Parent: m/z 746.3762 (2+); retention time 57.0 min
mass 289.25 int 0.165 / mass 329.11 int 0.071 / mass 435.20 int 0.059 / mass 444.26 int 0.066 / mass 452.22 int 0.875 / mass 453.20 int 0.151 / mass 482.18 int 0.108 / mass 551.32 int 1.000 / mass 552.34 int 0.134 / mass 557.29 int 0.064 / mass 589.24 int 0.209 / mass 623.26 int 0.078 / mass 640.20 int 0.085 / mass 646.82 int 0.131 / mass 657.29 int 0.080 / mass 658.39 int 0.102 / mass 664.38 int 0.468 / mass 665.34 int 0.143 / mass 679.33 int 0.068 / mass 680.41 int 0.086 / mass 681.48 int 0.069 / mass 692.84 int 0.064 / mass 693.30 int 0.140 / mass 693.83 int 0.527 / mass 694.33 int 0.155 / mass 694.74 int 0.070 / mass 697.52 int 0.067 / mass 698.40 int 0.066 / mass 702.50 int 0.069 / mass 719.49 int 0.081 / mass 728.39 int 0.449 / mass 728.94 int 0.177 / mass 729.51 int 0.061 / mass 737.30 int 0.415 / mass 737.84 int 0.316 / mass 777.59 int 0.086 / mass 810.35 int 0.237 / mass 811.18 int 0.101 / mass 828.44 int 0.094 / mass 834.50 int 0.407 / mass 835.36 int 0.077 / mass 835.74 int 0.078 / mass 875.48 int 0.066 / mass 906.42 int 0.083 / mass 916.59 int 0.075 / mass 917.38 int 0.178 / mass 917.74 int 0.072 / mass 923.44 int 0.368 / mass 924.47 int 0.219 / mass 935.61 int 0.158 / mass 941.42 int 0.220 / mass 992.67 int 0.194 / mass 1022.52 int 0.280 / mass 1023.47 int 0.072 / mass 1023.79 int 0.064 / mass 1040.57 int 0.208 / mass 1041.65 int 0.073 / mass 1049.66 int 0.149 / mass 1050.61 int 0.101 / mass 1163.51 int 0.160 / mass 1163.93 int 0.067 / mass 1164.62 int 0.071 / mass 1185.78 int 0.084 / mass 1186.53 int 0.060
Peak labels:
551.32 → y4
452.22 → y3
664.38 → y5
737.30 → p-H2O(2+)
834.50 → y7
923.44 → b10-H2O
1022.52 → b11-H2O
810.35 → b9-H2O
941.42 → b10
1040.57 → b11
992.67 → y9
289.25 → y2
1163.51 → y11
935.61 → y8
453.20 → y3 13C
1049.66 → y10
665.34 → y5 13C
552.34 → y4 13C
482.18 → b5-H2O
658.39 → b7
1050.61 → y10 13C
811.18 → b9-H2O 13C
828.44 → b9
777.59 → y6
640.20 → b7-H2O
835.36 → y7 13C
1041.65 → b11 13C
329.11 → b3
557.29 → b6
1186.53 → b12-NH3
435.20 → y3-NH3
Candidates: {"EAQNGGTGLIVYNR": 0.99}
Mods: none
Molecular formula: C63H102N20O22
Cleavages seen: 10 of 13
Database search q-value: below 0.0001
Organism: Prymnesium parvum

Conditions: The origin of the sample is Prymnesium parvum. Sample details: strain: 12B1; material: lyophilized cell pellet; extract: tryptic peptides (urea/SDS lysate). Proteins were cut into peptides with trypsin. Data were collected with CID fragmentation on Orbitrap Fusion. Low-resolution MS/MS; allow 0.5 m/z on fragment masses.